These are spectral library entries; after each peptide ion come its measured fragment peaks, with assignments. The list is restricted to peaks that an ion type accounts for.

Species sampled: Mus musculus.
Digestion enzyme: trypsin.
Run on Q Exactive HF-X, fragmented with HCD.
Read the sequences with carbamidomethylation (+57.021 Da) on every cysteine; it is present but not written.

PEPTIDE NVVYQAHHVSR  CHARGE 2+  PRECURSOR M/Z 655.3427
110.072 : 119 [imm H]
136.075 : 121 [imm Y]
175.120 : 152 [y1]
186.124 : 840 [a2]
214.119 : 999 [b2]
262.150 : 115 [y2]
313.188 : 401 [b3]
361.220 : 117 [y3]
498.279 : 255 [y4]
499.258 : 193 [y8²⁺]
548.788 : 361 [y9²⁺]
635.338 : 239 [y5]
646.826 : 122 [parent-NH3²⁺]
706.376 : 333 [y6]
834.436 : 352 [y7]
997.500 : 758 [y8]
1096.568 : 352 [y9]
Estimated confidence: 99%